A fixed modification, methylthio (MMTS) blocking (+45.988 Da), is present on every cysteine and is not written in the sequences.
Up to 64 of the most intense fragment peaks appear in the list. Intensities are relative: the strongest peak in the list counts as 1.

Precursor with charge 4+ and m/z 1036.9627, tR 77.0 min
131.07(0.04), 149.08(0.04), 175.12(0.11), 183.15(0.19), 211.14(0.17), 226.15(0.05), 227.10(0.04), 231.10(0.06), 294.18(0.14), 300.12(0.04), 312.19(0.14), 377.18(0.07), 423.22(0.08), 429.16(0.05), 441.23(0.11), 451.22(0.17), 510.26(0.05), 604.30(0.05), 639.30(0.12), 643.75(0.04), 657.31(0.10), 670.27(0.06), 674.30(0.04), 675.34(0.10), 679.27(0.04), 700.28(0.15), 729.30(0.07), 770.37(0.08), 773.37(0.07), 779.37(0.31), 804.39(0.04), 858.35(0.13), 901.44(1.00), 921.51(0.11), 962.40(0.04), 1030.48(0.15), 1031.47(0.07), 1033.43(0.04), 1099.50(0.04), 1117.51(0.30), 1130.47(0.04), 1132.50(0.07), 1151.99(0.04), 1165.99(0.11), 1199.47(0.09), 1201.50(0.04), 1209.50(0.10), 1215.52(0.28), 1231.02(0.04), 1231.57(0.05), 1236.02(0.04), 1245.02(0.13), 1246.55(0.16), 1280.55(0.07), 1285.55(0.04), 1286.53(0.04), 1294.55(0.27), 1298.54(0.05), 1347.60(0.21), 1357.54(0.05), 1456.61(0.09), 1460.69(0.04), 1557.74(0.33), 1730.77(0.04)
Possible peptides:
  SAPKDDDEPEDSAVTEEKETEDAVPLTESEPEANLSDR	99%
Elemental formula: C169H266N44O77
Theoretical neutral mass: 4143.8251 Da
Error: -0.8 ppm
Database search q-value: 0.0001
Species: Marchantia polymorpha
Residues whose order the peaks leave open: S1-D7, P9-D11, T15-E21, N34-L35, S36-D37
Peak labels:
901.44 → y8
1557.74 → y14
779.37 → y14^2
1117.51 → y10
1294.55 → b24^2
1347.60 → y12
183.15 → int(PL-28)
211.14 → int(PL)
451.22 → y8^2
1246.55 → y11
1030.48 → y9
700.28 → int(PKDDDE)
294.18 → int(PLT-18)
312.19 → int(PLT)
1245.02 → b23^2
858.35 → b8
441.23 → int(PLTE)
175.12 → y1
675.34 → y6
657.31 → int(PLTESE)
1209.50 → b22^2
1199.47 → b11
1456.61 → b14
770.37 → y14-18^2
729.30 → b7
377.18 → y3
231.10 → int(TE)
670.27 → b13-18^2
604.30 → y5
226.15 → int(PK)
429.16 → int(PEDS)
1357.54 → b13
1460.69 → y13
1236.02 → b23-18^2
1099.50 → y10-18
1151.99 → b21^2
1285.55 → b24-18^2
227.10 → int(EP)
674.30 → y12^2
679.27 → b13^2
804.39 → y7
643.75 → b12^2

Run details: Organism of origin: Marchantia polymorpha. The digest was prepared with trypsin. Spectra were recorded on Orbitrap Exploris 480 using HCD fragmentation.